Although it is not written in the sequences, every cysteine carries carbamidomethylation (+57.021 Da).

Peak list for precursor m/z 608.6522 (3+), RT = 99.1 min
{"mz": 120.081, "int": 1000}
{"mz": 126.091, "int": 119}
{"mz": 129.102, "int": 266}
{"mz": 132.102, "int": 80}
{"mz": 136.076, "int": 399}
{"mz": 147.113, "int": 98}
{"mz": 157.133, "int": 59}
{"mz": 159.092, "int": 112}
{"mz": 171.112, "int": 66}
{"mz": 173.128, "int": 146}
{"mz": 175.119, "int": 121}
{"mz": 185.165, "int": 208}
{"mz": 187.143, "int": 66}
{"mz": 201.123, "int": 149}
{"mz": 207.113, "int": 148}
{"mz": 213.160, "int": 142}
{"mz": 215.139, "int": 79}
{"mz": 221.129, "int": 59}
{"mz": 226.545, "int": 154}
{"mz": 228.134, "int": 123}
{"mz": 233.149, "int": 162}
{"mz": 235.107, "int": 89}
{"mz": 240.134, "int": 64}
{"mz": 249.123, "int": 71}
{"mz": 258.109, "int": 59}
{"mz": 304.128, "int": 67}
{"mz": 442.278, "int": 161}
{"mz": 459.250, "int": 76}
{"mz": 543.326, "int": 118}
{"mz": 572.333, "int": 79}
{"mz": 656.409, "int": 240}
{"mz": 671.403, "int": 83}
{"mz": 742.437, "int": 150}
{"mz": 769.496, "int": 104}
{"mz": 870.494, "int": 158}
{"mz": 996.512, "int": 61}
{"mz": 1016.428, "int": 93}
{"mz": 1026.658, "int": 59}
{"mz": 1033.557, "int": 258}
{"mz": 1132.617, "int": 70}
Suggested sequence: FSSLADAVYQAVIHFR - 0.99
Mods: none
Chemical formula: C85H126N22O23
Calculated monoisotopic mass: 1822.9366 Da
Share of listed intensity explained: 60%
Bond coverage: 9 of 15
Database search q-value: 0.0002
Species: Fervidobacterium pennivorans
Residues whose order the peaks leave open: F1-S2, S3-A7, H14-F15
Fragment annotation: 120.08 [imm F] | 136.08 [imm Y] | 1033.56 [y8] | 185.17 [internal-VI-CO] | 870.49 [y7] | 742.44 [y6] | 201.12 [internal-SL] | 207.11 [a2] | 173.13 [internal-SL-CO] | 213.16 [internal-VI] | 175.12 [y1] | 235.11 [b2] | 671.40 [y5] | 572.33 [y4] | 459.25 [y3] | 1132.62 [y9] | 304.13 [b3-H2O] | 171.11 [internal-AV] | 258.11 [internal-ADA]

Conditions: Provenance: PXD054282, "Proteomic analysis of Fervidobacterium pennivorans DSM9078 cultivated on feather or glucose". Species of origin: Fervidobacterium pennivorans DSM 9078. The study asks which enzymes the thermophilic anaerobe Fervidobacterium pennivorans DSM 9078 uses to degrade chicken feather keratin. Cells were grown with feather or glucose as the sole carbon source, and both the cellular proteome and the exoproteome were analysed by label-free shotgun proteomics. Sample details: strain: DSM 9078; genome: CP003260. The digest was prepared with trypsin. Instrument of acquisition: Orbitrap Exploris 480.